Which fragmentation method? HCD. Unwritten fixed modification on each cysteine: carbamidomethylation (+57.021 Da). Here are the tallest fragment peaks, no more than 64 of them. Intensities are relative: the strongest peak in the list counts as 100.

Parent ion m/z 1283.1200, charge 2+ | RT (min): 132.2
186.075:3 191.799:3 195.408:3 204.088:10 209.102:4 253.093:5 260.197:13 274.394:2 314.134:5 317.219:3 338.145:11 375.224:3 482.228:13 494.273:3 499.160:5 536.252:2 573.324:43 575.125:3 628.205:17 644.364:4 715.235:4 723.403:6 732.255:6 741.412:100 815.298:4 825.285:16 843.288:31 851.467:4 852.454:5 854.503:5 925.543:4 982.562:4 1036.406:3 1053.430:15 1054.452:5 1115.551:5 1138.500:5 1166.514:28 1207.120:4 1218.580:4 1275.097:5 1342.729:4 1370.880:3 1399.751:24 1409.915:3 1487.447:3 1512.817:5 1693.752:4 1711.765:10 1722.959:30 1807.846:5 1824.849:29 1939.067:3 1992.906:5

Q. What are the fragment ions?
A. b2 at 253.093 | y2 at 260.197 | internal-PTD at 314.134 | y3 at 375.224 | internal-PAPTD at 482.228 | b4 at 499.160 | y5 at 573.324 | b5 at 628.205 | y6 at 644.364 | b6 at 715.235 | y7-H2O at 723.403 | y7 at 741.412 | a7 at 815.298 | b7-H2O at 825.285 | b7 at 843.288 | y8 at 854.503 | y9 at 925.543 | b9-NH3 at 1036.406 | b9 at 1053.430 | b10 at 1166.514 | y13 at 1342.729 | y14 at 1399.751 | y15 at 1512.817 | b16-H2O at 1693.752 | b16 at 1711.765 | y17 at 1722.959 | b17-NH3 at 1807.846 | b17 at 1824.849 | b19 at 1992.906

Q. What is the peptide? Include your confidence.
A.
#1 HDDMESQPLIGTQSTAIPAPTDLK - fairly confident, 90%